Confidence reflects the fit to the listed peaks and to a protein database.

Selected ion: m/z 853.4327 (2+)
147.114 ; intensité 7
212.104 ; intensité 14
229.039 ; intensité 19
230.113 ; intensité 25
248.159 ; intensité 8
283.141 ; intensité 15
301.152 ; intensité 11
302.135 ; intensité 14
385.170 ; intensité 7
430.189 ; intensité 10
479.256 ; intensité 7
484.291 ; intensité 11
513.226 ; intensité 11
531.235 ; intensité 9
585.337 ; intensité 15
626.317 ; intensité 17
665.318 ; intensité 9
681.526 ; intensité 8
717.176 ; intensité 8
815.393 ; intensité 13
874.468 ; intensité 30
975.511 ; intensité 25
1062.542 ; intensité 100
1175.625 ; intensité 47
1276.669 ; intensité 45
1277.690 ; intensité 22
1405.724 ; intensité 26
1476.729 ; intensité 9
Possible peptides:
1) GATAETLSTSTTTHVTK (very high)
Mass error: -1.3 ppm
Share of listed intensity explained: 84%
Bonds covered: 11 of 16
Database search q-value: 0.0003
From protein: Band 4.1-like protein 1 (EPB41L1, Q9H4G0)
Species: Homo sapiens
Cleavage: one end was not made by the enzyme
Order not shown by the fragments: G1-T3, S10-T12, H14-V15
Fragment assignments:
147.114 ; intensité 7 [y_1]
212.104 ; intensité 14 [b_3-H2O]
229.039 ; intensité 19 [?]
230.113 ; intensité 25 [b_3]
248.159 ; intensité 8 [y_2]
283.141 ; intensité 15 [b_4-H2O]
301.152 ; intensité 11 [b_4]
302.135 ; intensité 14 [int TAE]
385.170 ; intensité 7 [?]
430.189 ; intensité 10 [b_5]
479.256 ; intensité 7 [y_9-H2O++]
484.291 ; intensité 11 [y_4]
513.226 ; intensité 11 [b_6-H2O]
531.235 ; intensité 9 [b_6]
585.337 ; intensité 15 [y_5]
626.317 ; intensité 17 [b_7-H2O]
665.318 ; intensité 9 [?]
681.526 ; intensité 8 [?]
717.176 ; intensité 8 [?]
815.393 ; intensité 13 [?]
874.468 ; intensité 30 [y_8]
975.511 ; intensité 25 [y_9]
1062.542 ; intensité 100 [y_10]
1175.625 ; intensité 47 [y_11]
1276.669 ; intensité 45 [y_12]
1277.690 ; intensité 22 [?]
1405.724 ; intensité 26 [y_13]
1476.729 ; intensité 9 [y_14]

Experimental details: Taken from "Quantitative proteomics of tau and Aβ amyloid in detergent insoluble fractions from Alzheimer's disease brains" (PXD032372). Organism of origin: Homo sapiens. Recorded for this sample: material: frontal cortex; clinical group: Alzheimer's disease. Proteins were digested with trypsin. The peptide ions were fragmented by HCD; the mass spectrometer was Orbitrap Eclipse.